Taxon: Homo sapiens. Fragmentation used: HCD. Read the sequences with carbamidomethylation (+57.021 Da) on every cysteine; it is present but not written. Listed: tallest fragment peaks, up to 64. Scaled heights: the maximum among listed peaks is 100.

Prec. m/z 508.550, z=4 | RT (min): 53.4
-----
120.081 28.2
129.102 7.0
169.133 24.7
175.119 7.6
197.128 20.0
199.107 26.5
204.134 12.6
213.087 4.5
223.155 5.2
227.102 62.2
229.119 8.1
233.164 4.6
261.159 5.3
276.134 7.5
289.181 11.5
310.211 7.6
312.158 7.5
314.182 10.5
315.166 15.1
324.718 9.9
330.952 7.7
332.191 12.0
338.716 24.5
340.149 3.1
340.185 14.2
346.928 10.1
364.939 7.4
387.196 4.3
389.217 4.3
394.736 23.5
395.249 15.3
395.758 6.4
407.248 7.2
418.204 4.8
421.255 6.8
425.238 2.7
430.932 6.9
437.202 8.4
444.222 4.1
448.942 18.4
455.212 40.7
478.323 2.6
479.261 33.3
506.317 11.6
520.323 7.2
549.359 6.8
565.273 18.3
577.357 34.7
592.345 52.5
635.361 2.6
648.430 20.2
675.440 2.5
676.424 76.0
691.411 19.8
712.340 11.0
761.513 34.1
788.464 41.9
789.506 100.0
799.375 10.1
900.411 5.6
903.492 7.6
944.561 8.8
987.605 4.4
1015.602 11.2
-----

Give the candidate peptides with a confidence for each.
* RHIVAVLPEIDPVLFQGK, 0.99

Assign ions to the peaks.
  120.081 Imm-F
  129.102 y1-H2O
  169.133 int. PV-CO
  197.128 int. PV
  199.107 int. PE-CO
  204.134 y2
  213.087 int. DP
  227.102 int. PE
  229.119 int. ID
  233.164 int. LF-CO
  261.159 int. LF
  276.134 int. FQ
  289.181 b5(2+)
  310.211 int. VLP
  314.182 y3-H2O
  315.166 y3-NH3
  332.191 y3
  338.716 b6(2+)
  340.185 int. LPE
  389.217 int. LFQ
  394.736 y7(2+)
  407.248 b3
  421.255 int. HIVA
  425.238 int. IDPV
  455.212 int. PEID
  478.323 a4
  479.261 y4
  506.317 b4
  549.359 a5
  577.357 b5
  592.345 y5
  648.430 a6
  676.424 b6
  691.411 y6
  761.513 a7
  788.464 y7
  789.506 b7
  903.492 y8
  987.605 a9
  1015.602 b9